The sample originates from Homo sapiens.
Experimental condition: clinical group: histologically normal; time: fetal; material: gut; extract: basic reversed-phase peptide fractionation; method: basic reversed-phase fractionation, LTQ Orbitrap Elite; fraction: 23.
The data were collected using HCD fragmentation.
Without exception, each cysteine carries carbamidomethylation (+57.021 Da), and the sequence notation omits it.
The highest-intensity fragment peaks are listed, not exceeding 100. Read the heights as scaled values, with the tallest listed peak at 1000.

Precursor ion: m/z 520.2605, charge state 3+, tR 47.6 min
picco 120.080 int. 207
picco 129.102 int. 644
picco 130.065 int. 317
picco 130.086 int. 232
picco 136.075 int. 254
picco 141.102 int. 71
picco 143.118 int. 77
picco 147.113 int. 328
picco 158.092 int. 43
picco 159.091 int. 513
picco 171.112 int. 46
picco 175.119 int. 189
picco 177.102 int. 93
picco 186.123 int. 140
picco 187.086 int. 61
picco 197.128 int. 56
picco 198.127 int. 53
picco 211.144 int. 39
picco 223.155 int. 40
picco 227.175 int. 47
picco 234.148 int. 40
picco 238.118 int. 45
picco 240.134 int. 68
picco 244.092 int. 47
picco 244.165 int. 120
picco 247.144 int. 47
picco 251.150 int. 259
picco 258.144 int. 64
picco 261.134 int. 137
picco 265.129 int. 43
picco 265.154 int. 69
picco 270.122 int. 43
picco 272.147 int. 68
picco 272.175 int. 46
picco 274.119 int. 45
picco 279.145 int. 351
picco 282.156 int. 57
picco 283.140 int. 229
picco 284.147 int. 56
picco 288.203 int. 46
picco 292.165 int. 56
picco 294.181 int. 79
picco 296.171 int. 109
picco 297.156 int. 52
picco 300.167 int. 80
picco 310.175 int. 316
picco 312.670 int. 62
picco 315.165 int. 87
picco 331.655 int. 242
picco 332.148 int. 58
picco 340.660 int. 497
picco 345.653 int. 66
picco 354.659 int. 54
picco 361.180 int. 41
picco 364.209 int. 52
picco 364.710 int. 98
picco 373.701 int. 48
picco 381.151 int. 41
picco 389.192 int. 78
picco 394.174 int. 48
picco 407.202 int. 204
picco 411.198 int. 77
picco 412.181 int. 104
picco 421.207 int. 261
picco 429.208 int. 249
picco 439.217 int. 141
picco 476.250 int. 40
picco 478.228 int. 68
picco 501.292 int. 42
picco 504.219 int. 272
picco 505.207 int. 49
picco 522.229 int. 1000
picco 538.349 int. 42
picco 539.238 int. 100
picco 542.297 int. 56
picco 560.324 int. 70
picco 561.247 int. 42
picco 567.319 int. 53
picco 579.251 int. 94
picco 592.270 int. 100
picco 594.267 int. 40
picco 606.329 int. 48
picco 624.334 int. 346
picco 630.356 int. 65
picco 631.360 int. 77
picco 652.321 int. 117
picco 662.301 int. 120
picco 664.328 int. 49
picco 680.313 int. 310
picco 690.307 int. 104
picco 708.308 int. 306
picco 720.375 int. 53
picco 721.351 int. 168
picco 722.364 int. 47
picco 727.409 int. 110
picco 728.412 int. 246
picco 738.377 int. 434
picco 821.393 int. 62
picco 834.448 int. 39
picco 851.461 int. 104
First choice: [Acetyl]-VHQDWLNGKEYK (secure)
Formula: C71H103N19O21
Calculated monoisotopic mass: 1557.7576 Da
Intensity explained: 60%
Bonds covered: 9 of 11
Source protein: Immunoglobulin heavy constant gamma 2 (IGHG2, P01859)
Residues: 188-199
Organism: Homo sapiens
Measured neutral mass: 1557.760 Da
Identified fragments: 147.113: y(1), 310.175: y(2), 439.217: y(3), 624.334: y(5), 312.670: y(5) 2+, 738.377: y(6), 851.461: y(7), 279.145: b(2), 407.202: b(3), 522.229: b(4), 708.308: b(5), 354.659: b(5) 2+, 821.393: b(6), 411.198: b(6) 2+, 129.102: y(1)-H2O, 130.086: y(1)-NH3, 292.165: y(2)-H2O, 421.207: y(3)-H2O, 606.329: y(5)-H2O, 721.351: y(6)-NH3, 361.180: y(6)-NH3 2+, 261.134: b(2)-H2O, 389.192: b(3)-H2O, 504.219: b(4)-H2O, 505.207: b(4)-NH3, 345.653: b(5)-H2O 2+, 251.150: a(2), 680.313: a(5), 186.123: GK internal, 240.134: KE-H2O internal, 244.092: QD internal, 258.144: KE internal, 297.156: GKE-H2O internal, 300.167: NGK internal, 315.165: GKE internal, 381.151: HQD internal, 429.208: NGKE internal, 478.228: GKEY internal, 136.075: Y immonium, 159.091: W immonium